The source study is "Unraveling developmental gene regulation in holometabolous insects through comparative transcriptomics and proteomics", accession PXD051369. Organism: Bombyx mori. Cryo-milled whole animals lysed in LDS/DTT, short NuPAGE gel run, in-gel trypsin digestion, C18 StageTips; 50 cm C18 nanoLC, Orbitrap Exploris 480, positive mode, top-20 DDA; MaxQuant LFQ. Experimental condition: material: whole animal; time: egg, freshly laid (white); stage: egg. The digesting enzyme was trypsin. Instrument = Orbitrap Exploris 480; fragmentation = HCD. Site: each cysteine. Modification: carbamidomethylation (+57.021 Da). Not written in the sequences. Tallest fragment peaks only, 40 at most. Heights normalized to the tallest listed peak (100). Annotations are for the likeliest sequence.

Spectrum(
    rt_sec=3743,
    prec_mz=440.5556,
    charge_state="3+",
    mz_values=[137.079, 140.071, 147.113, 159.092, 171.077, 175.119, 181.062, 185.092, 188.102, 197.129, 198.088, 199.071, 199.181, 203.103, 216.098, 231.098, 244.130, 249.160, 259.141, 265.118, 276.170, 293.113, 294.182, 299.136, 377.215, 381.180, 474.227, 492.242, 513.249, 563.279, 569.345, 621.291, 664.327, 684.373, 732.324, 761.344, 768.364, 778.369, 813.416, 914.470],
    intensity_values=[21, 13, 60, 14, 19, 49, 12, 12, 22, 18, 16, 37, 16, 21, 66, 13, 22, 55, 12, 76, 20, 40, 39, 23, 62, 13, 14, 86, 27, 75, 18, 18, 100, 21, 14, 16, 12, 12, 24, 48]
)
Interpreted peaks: 147.113 y1 +K | 294.182 y2 +F | 569.345 y4 +KF | 684.373 y5 +D | 813.416 y6 +E | 914.470 y7 +T | 276.170 y2-H2O | 513.249 y8-H2O++ | 249.160 a2
Peptide candidates: {"LYETEDKFFK": "99%"}
Modified residues: none
Molecular formula: C63H90N12O19
Precursor mass error: +0.3 ppm
Explained intensity: 25%
Bond coverage: 6 of 9
From protein: Lysine--tRNA ligase (101740883, A0A8R2AK49)
Location: 161-170
Organism: Bombyx mori
Order taken from the database: L1-E3, K7-F8